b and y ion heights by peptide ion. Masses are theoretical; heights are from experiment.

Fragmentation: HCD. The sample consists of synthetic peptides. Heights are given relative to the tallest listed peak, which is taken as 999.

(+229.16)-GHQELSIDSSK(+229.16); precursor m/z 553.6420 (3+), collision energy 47
> pic 212.629 / 190 <b2^2>
> pic 276.658 / 849 <b3^2>
> pic 287.192 / 240 <b1>
> pic 341.180 / 629 <b4^2>
> pic 376.276 / 210 <y1>
> pic 397.722 / 50 <b5^2>
> pic 424.251 / 999 <b2>
> pic 463.308 / 160 <y2>
> pic 550.340 / 270 <y3>
> pic 552.309 / 180 <b3>
> pic 665.367 / 190 <y4>
> pic 681.352 / 130 <b4>
> pic 778.451 / 30 <y5>
> pic 794.436 / 20 <b5>
> pic 865.483 / 40 <y6>

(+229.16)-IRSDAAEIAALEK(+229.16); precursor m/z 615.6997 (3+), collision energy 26
> pic 309.705 / 58 <y3^2>
> pic 345.223 / 19 <y4^2>
> pic 351.211 / 211 <b4^2>
> pic 376.276 / 269 <y1>
> pic 380.742 / 19 <y5^2>
> pic 422.248 / 19 <b6^2>
> pic 437.284 / 19 <y6^2>
> pic 486.769 / 327 <b7^2>
> pic 505.318 / 538 <y2>
> pic 543.311 / 538 <b8^2>
> pic 578.830 / 788 <b9^2>
> pic 614.348 / 999 <b10^2>
> pic 618.402 / 346 <y3>
> pic 670.890 / 403 <b11^2>
> pic 689.440 / 365 <y4>
> pic 735.412 / 173 <b12^2>
> pic 760.477 / 230 <y5>
> pic 873.561 / 58 <y6>
> pic 972.531 / 77 <b7>
> pic 1085.615 / 38 <b8>
> pic 1144.677 / 38 <y9>
> pic 1156.652 / 38 <b9>

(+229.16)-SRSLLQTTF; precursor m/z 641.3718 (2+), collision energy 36
> pic 166.086 / 350 <y1>
> pic 267.134 / 410 <y2>
> pic 317.202 / 20 <b1>
> pic 337.213 / 120 <b4^2>
> pic 368.182 / 30 <y3>
> pic 393.755 / 240 <b5^2>
> pic 457.785 / 999 <b6^2>
> pic 473.303 / 70 <b2>
> pic 508.309 / 579 <b7^2>
> pic 558.832 / 500 <b8^2>
> pic 560.335 / 40 <b3>
> pic 673.419 / 160 <b4>
> pic 786.503 / 420 <b5>
> pic 914.562 / 450 <b6>
> pic 965.541 / 40 <y8>
> pic 1015.610 / 150 <b7>
> pic 1116.657 / 40 <b8>

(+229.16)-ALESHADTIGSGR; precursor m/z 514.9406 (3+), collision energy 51
> pic 175.119 / 270 <y1>
> pic 232.140 / 60 <y2>
> pic 301.207 / 999 <b1>
> pic 319.172 / 50 <y3>
> pic 376.194 / 270 <y4>
> pic 384.216 / 90 <b5^2>
> pic 414.291 / 719 <b2>
> pic 419.735 / 10 <b6^2>
> pic 477.248 / 50 <b7^2>
> pic 489.278 / 110 <y5>
> pic 543.334 / 999 <b3>
> pic 590.326 / 260 <y6>
> pic 630.366 / 460 <b4>
> pic 705.353 / 90 <y7>
> pic 776.390 / 80 <y8>

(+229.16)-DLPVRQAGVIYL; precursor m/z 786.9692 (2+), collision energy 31
> pic 295.165 / 270 <y2>
> pic 345.197 / 310 <b1>
> pic 408.249 / 30 <y3>
> pic 458.281 / 180 <b2>
> pic 469.785 / 40 <b6^2>
> pic 505.303 / 40 <b7^2>
> pic 533.814 / 70 <b8^2>
> pic 583.348 / 470 <b9^2>
> pic 639.890 / 999 <b10^2>
> pic 654.402 / 50 <b4>
> pic 721.422 / 729 <b11^2>
> pic 810.503 / 20 <b5>
> pic 938.562 / 10 <b6>
> pic 1009.599 / 10 <b7>
> pic 1066.621 / 20 <b8>
> pic 1115.657 / 180 <y10>
> pic 1165.689 / 130 <b9>
> pic 1228.741 / 150 <y11>
> pic 1278.773 / 130 <b10>

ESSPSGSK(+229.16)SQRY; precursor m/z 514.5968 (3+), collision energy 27
> pic 182.081 / 40 <y1>
> pic 217.082 / 20 <b2>
> pic 338.182 / 30 <y2>
> pic 455.769 / 50 <y5^2>
> pic 499.285 / 110 <y6^2>
> pic 527.796 / 400 <y7^2>
> pic 553.273 / 80 <y4>
> pic 571.312 / 500 <y8^2>
> pic 619.838 / 999 <y9^2>
> pic 663.354 / 350 <y10^2>
> pic 706.870 / 70 <y11^2>

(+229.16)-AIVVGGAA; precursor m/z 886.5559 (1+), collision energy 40
> pic 275.135 / 10 <y4>
> pic 301.207 / 589 <b1>
> pic 414.291 / 979 <b2>
> pic 513.360 / 999 <b3>
> pic 586.356 / 10 <y7>
> pic 612.428 / 370 <b4>
> pic 669.450 / 190 <b5>
> pic 726.471 / 150 <b6>
> pic 797.508 / 80 <b7>

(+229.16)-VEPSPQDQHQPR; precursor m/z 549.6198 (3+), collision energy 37
> pic 175.119 / 110 <y1>
> pic 269.148 / 100 <y4^2>
> pic 272.172 / 430 <y2>
> pic 329.239 / 190 <b1>
> pic 333.178 / 20 <y5^2>
> pic 390.691 / 40 <y6^2>
> pic 400.230 / 250 <y3>
> pic 454.720 / 20 <y7^2>
> pic 458.281 / 899 <b2>
> pic 503.247 / 300 <y8^2>
> pic 537.289 / 310 <y4>
> pic 546.763 / 20 <y9^2>
> pic 555.334 / 100 <b3>
> pic 595.289 / 20 <y10^2>
> pic 642.366 / 999 <b4>
> pic 665.348 / 270 <y5>
> pic 688.344 / 40 <b10^2>
> pic 780.375 / 400 <y6>
> pic 867.477 / 40 <b6>
> pic 908.433 / 190 <y7>
> pic 982.504 / 140 <b7>
> pic 1005.486 / 190 <y8>
> pic 1092.518 / 40 <y9>
> pic 1110.563 / 80 <b8>
> pic 1189.571 / 30 <y10>

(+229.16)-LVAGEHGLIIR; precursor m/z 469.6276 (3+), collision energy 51
> pic 175.119 / 519 <y1>
> pic 288.203 / 110 <y2>
> pic 343.254 / 999 <b1>
> pic 354.729 / 20 <y6^2>
> pic 401.287 / 80 <y3>
> pic 418.745 / 70 <b6^2>
> pic 419.251 / 30 <y7^2>
> pic 442.323 / 689 <b2>
> pic 447.256 / 20 <b7^2>
> pic 513.360 / 410 <b3>
> pic 514.371 / 150 <y4>
> pic 570.381 / 340 <b4>
> pic 571.393 / 390 <y5>
> pic 699.424 / 260 <b5>
> pic 708.452 / 40 <y6>
> pic 894.516 / 10 <y8>
> pic 965.553 / 10 <y9>

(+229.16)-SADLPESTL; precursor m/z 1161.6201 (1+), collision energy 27
> pic 317.202 / 60 <b1>
> pic 388.239 / 80 <b2>
> pic 503.266 / 829 <b3>
> pic 546.277 / 140 <y5>
> pic 616.350 / 999 <b4>
> pic 659.361 / 50 <y6>
> pic 713.403 / 50 <b5>
> pic 842.446 / 220 <b6>
> pic 929.478 / 170 <b7>
> pic 1030.525 / 190 <b8>

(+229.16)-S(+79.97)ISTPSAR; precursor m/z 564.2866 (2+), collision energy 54
> pic 175.119 / 999 <y1>
> pic 246.156 / 110 <y2>
> pic 333.188 / 30 <y3>
> pic 397.169 / 100 <b1>
> pic 430.241 / 230 <y4>
> pic 531.289 / 40 <y5>
> pic 731.405 / 30 <y7>

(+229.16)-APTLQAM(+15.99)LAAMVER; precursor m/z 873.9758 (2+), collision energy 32
> pic 175.119 / 206 <y1>
> pic 301.207 / 999 <b1>
> pic 304.162 / 33 <y2>
> pic 403.230 / 22 <y3>
> pic 499.308 / 65 <b3>
> pic 534.270 / 22 <y4>
> pic 605.308 / 43 <y5>
> pic 612.392 / 87 <b4>
> pic 676.345 / 76 <y6>
> pic 723.876 / 217 <y13^2>
> pic 740.450 / 119 <b5>
> pic 789.429 / 76 <y7>
> pic 811.488 / 76 <b6>
> pic 936.464 / 33 <y8>
> pic 1007.501 / 54 <y9>
> pic 1135.560 / 33 <y10>
> pic 1213.681 / 33 <b10>
> pic 1248.644 / 33 <y11>
> pic 1446.744 / 163 <y13>

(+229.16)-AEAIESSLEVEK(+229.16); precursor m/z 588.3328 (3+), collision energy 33
> pic 302.697 / 50 <y3^2>
> pic 376.276 / 779 <y1>
> pic 430.250 / 50 <b2>
> pic 501.287 / 310 <b3>
> pic 505.318 / 999 <y2>
> pic 604.387 / 689 <y3>
> pic 614.371 / 480 <b4>
> pic 733.429 / 490 <y4>
> pic 743.414 / 340 <b5>
> pic 830.446 / 140 <b6>
> pic 846.513 / 70 <y5>
> pic 917.478 / 280 <b7>
> pic 1030.562 / 40 <b8>
> pic 1159.604 / 100 <b9>

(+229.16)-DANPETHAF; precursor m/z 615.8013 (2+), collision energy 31
> pic 345.197 / 30 <b1>
> pic 374.182 / 190 <y3>
> pic 416.234 / 40 <b2>
> pic 475.230 / 100 <y4>
> pic 497.743 / 679 <b7^2>
> pic 530.277 / 350 <b3>
> pic 533.262 / 480 <b8^2>
> pic 627.330 / 30 <b4>
> pic 701.325 / 40 <y6>
> pic 756.373 / 519 <b5>
> pic 857.420 / 999 <b6>
> pic 994.479 / 20 <b7>